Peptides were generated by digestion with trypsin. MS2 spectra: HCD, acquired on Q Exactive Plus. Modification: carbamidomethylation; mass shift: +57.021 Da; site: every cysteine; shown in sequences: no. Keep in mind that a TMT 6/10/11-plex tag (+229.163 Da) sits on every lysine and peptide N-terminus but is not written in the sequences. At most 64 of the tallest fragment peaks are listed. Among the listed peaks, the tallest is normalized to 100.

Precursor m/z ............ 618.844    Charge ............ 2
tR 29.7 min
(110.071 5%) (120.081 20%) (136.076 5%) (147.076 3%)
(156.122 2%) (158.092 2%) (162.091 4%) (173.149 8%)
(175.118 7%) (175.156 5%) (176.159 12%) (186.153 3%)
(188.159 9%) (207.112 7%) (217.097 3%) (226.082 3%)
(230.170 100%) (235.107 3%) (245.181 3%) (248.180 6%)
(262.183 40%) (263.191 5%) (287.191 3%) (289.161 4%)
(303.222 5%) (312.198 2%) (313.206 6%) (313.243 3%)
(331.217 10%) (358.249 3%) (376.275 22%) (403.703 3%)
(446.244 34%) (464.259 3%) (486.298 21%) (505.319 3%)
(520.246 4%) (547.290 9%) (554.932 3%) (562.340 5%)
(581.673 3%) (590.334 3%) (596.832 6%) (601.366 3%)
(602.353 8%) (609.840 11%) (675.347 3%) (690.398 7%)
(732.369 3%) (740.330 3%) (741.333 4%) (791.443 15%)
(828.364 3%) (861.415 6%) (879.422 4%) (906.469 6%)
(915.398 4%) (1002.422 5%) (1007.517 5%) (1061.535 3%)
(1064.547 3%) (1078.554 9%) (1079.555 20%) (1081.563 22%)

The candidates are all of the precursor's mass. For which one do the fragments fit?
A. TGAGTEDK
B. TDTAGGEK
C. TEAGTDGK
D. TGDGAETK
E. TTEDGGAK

Best fit: B
Looking at matched b and y ions, we get 4 for A, 12 for B, 4 for C, 4 for D and 4 for E.

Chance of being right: 0.99
Ion assignments: tag ion = 230.170; a1 = 303.222; b1 = 331.217; y1 = 376.275; b2 = 446.244; y2 = 505.319; b3 = 547.290; y3 = 562.340; prec-18^2 = 609.840; b5 = 675.347; y5 = 690.398; b6 = 732.369; y6 = 791.443; b7 = 861.415; y7 = 906.469